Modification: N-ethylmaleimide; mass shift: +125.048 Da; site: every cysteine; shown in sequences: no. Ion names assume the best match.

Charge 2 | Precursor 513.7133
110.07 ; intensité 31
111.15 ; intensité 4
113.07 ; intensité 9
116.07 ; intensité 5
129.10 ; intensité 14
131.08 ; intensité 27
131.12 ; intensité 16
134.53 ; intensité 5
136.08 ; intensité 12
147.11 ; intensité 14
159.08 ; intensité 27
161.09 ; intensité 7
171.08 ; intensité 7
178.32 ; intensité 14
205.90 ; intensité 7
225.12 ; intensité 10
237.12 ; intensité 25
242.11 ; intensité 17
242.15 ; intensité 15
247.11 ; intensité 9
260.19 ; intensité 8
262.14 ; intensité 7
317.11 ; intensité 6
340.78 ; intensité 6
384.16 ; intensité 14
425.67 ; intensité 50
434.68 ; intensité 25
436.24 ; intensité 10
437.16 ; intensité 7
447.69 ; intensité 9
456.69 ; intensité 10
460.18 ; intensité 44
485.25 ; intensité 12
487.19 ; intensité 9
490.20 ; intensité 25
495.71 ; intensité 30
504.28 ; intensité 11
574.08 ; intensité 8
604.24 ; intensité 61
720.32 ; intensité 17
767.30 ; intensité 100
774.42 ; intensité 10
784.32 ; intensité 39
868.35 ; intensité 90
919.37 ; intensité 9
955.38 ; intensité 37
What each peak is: y1-H2O 129.10; a2 131.08; immonium Y 136.08; y1 147.11; b2 159.08; b3-H2O 242.11; y2 262.14; y5++ 384.16; y6-H2O++ 425.67; y6++ 434.68; y3 490.20; y4 604.24; y5 767.30; y6 868.35; y7 955.38
Potential peptides: {"ASTYNCDK": "firm"}
Precursor mass error: -0.4 ppm
Intensity explained: 56%
Bond coverage: 7 of 7
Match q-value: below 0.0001
Neutral mass: 1025.412 Da
Order taken from the database: none

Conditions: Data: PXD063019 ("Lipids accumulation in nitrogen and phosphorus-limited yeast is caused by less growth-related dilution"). Species listed for the study: Yarrowia lipolytica and Rhodotorula toruloides. Sample conditions: strain: IFO0880; material: cells; method: label-free data-dependent acquisition, Orbitrap Fusion Lumos. Proteins were cut into peptides with trypsin. Ion dissociation was performed by HCD.